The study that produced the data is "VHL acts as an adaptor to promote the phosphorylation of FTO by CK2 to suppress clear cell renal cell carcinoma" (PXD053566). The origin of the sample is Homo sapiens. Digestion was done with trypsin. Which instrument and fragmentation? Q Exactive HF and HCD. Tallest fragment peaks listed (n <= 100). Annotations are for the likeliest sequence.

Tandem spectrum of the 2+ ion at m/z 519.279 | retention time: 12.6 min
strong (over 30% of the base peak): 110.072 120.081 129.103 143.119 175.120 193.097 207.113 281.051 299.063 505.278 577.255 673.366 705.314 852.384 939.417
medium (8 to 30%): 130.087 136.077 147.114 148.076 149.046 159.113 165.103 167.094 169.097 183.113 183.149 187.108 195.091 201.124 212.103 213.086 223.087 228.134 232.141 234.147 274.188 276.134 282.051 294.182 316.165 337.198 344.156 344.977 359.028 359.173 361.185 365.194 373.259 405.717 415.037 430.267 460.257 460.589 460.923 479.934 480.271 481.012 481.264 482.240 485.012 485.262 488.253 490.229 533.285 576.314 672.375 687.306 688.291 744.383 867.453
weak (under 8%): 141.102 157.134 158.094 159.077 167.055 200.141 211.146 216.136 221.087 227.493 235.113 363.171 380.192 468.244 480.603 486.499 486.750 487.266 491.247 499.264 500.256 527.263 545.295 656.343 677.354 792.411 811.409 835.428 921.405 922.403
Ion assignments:
y1: 147.114
y2: 294.182
y4: 505.278
y5: 576.314
y6: 673.366
y7^2: 405.717
y8: 867.453
b2: 228.134
b3: 365.194
b5: 533.285
b7: 744.383
y1-H2O: 129.103
y1-NH3: 130.087
y4-H2O: 487.266
y4-NH3: 488.253
y6-NH3: 656.343
a1: 143.119
a2: 200.141
a3: 337.198
internal PNF: 359.173
internal PAPN: 380.192
internal PAPNF: 527.263
imm H: 110.072
imm F: 120.081
ID: [Carbamidomethyl]-IGHPAPNFK
Match probability: 90%
Theoretical neutral mass: 1036.5454 Da; Intensity explained: 36%; Taxon: Homo sapiens; Precursor neutral mass: 1036.543 Da; Stretches of unproven order: P6-N7